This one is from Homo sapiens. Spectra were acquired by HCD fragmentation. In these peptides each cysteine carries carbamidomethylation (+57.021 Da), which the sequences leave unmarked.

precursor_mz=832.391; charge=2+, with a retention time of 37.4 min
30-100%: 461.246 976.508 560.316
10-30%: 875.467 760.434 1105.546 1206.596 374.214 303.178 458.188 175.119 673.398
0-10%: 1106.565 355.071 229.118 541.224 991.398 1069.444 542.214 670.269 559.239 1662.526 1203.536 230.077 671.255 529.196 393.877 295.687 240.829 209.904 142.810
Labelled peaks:
* 175.119 = y1+
* 229.118 = b2+
* 230.077 = int DN
* 303.178 = y2+
* 374.214 = y3+
* 458.188 = b4+
* 461.246 = y4+
* 541.224 = b5-H2O+
* 542.214 = b5-NH3+
* 559.239 = b5+
* 560.316 = y5+
* 670.269 = b6-H2O+
* 671.255 = b6-NH3+
* 673.398 = y6+
* 760.434 = y7+
* 875.467 = y8+
* 976.508 = y9+
* 1105.546 = y10+
* 1203.536 = b11+
* 1206.596 = y11+
Shortlist:
* LDNDTETDSLVSAQR, 99%
Elemental formula: C66H110N20O30
Theoretical neutral mass: 1662.7697 Da
Intensity explained: 91%
Bond coverage: 12 of 14
Source protein: Segment polarity protein dishevelled homolog DVL-3 (DVL3, Q92997)
Position in protein: 129-143
Taxon: Homo sapiens